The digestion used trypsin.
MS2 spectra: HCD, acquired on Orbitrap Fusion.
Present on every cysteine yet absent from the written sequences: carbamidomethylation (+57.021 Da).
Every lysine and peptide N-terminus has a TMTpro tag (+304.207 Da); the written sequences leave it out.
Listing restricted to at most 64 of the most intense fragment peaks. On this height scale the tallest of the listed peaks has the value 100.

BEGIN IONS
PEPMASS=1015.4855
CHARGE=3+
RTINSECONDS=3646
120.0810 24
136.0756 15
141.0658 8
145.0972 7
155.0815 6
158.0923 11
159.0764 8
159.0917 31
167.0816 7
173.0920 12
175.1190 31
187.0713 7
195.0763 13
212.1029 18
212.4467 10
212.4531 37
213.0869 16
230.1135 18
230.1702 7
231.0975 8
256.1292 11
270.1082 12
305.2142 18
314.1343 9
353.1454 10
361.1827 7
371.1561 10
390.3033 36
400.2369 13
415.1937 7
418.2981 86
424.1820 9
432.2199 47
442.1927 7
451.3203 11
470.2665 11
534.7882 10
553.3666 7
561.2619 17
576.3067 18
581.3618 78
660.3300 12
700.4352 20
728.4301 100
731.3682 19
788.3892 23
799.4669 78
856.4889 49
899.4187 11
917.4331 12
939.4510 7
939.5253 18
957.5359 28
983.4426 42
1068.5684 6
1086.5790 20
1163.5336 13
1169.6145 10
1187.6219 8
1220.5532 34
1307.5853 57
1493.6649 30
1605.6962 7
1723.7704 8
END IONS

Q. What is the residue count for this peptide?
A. 25 residues in total.

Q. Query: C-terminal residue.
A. R, arginine.

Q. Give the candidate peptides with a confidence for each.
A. IYFAGTETATQWSGYM(ox)EGAVEAGER
Confidence: 90%
Other candidates: none close

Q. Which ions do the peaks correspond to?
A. 175.1190 = y1, 361.1827 = y3, 432.2199 = y4, 561.2619 = y5, 660.3300 = y6, 731.3682 = y7, 788.3892 = y8, 917.4331 = y9, 418.2981 = b1, 581.3618 = b2, 728.4301 = b3, 799.4669 = b4, 856.4889 = b5, 957.5359 = b6, 1086.5790 = b7, 1187.6219 = b8, 158.0923 = y1-NH3, 415.1937 = y4-NH3, 899.4187 = y9-H2O, 1163.5336 = y11-CH4SO, 1220.5532 = y12-CH4SO, 1307.5853 = y13-CH4SO, 1493.6649 = y14-CH4SO, 939.5253 = b6-H2O, 1068.5684 = b7-H2O, 1169.6145 = b8-H2O, 390.3033 = a1, 553.3666 = a2, 700.4352 = a3, 141.0658 = internal GT-H2O, 145.0972 = internal TA-CO, 155.0815 = internal TA-H2O, 159.0764 = internal GT, 173.0920 = internal TA, 187.0713 = internal EG, 212.1029 = internal TQ-H2O, 213.0869 = internal TE-H2O, 230.1135 = internal TQ, 231.0975 = internal TE, 120.0810 = immonium F, 136.0756 = immonium Y, 159.0917 = immonium W, 305.2142 = tag ion